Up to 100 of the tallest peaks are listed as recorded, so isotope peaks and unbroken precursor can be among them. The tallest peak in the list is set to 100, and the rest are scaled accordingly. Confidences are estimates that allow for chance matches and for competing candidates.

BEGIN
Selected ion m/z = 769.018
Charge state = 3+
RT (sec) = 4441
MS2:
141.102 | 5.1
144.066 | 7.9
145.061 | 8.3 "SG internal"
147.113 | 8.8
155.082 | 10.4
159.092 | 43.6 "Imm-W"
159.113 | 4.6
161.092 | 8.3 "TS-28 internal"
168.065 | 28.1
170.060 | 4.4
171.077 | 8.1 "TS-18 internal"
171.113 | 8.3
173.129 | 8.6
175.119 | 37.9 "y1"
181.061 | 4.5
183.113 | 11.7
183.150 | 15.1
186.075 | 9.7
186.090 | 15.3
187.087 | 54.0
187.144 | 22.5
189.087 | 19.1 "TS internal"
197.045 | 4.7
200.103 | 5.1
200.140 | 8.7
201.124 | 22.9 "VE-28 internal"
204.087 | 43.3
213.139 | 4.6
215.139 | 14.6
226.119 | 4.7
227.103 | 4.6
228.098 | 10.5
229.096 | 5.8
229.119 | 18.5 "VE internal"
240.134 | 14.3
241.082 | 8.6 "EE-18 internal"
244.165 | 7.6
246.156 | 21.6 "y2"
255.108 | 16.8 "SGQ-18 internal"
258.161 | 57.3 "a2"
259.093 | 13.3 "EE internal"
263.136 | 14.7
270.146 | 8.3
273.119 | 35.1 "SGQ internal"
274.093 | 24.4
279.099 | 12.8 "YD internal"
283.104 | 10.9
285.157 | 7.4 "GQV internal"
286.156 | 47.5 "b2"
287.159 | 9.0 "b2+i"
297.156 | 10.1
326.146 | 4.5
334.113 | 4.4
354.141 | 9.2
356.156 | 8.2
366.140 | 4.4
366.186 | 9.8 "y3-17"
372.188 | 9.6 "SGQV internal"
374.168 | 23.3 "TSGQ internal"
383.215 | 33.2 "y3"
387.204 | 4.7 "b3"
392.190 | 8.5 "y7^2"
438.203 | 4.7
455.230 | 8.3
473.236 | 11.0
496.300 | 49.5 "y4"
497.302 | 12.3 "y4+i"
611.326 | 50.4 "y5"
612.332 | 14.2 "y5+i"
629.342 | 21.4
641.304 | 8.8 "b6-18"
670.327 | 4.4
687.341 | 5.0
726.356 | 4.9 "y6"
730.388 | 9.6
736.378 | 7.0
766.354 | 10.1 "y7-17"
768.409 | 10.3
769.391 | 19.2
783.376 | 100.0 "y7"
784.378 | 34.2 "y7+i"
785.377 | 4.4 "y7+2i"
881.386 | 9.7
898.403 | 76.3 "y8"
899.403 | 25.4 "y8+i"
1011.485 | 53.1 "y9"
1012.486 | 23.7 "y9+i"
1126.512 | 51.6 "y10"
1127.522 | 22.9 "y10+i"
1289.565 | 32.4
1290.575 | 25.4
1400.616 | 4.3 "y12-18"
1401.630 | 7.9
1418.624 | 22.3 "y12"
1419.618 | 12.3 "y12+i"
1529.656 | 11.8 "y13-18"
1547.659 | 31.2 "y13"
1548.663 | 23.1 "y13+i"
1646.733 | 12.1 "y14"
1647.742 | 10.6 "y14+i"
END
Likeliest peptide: VWTSGQVEEYDLDGDDIHAR (prob. 99%)
Modified residues: none
Chemical formula: C99H145N27O37
Theoretical neutral mass: 2304.0295 Da
Share of listed intensity explained: 65%
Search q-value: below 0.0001

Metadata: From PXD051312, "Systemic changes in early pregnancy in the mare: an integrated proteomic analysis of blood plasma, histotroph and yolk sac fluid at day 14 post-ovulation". Sample source (organism): Equus caballus. Plasma lysed in Na2CO3 with inhibitors, sonicated, urea/thiourea denatured, reduced (DTT), alkylated (iodoacetamide), Lys-C/trypsin digested, lipids precipitated with formic acid, desalted; processed in batches of 12; LC-MS/MS on Orbitrap (Exactive Plus / Exploris 480). The enzyme used for digestion was trypsin. Fragmented using HCD.